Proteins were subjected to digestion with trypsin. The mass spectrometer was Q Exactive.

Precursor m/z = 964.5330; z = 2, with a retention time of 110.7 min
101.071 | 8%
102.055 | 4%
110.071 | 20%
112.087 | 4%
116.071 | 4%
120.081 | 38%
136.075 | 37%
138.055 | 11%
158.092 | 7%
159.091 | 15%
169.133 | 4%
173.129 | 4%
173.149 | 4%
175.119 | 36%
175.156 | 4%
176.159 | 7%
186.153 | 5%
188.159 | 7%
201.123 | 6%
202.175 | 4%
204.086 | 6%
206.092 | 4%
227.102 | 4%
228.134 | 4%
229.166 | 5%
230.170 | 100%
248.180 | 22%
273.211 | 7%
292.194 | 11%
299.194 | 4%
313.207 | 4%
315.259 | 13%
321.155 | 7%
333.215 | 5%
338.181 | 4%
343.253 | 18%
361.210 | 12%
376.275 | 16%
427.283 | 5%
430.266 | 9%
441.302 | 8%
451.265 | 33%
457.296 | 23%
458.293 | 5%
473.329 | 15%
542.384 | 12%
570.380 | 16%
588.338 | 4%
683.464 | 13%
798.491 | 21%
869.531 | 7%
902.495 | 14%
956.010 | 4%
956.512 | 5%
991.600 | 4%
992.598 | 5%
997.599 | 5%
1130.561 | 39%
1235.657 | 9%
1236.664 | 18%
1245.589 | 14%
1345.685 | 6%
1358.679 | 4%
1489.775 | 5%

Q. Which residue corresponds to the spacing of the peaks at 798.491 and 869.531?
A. Delta = 71.040; match: alanine (A) (residue mass 71.037).

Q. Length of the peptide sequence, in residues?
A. Its length is 14 residues.

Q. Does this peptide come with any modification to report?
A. Yes. To report: a TMT 6/10/11-plex tag on the N-terminus and deamidation on N5.

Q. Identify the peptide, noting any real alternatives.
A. (+229.16)-LNLLN(+0.98)AQFAFDLYR
Confidence in the match: 99%

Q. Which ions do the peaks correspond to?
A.
| m/z | ion |
|---|---|
| 230.17 | cleaved tag |
| 1130.56 | y9 |
| 120.08 | F immonium |
| 136.08 | Y immonium |
| 175.12 | y1 |
| 451.27 | y3 |
| 457.30 | b2 |
| 798.49 | b5 |
| 343.25 | b1 |
| 570.38 | b3 |
| 1245.59 | y10 |
| 683.46 | b4 |
| 315.26 | a1 |
| 542.38 | a3 |
| 101.07 | Q immonium |
| 321.16 | y2-NH3 |
| 158.09 | y1-NH3 |
| 869.53 | b6 |
| 956.51 | parent-NH3++ iso1 |
| 1358.68 | y11 |
| 228.13 | int(NL) |
| 956.01 | parent-NH3++ |
| 112.09 | R-NH3 immonium |
| 338.18 | y2 |

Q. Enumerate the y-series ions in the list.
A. y1, y2, y3, y9, y10 and y11.

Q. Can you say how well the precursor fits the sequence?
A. With a calculated m/z of 964.5276, the error comes to +5.6 ppm.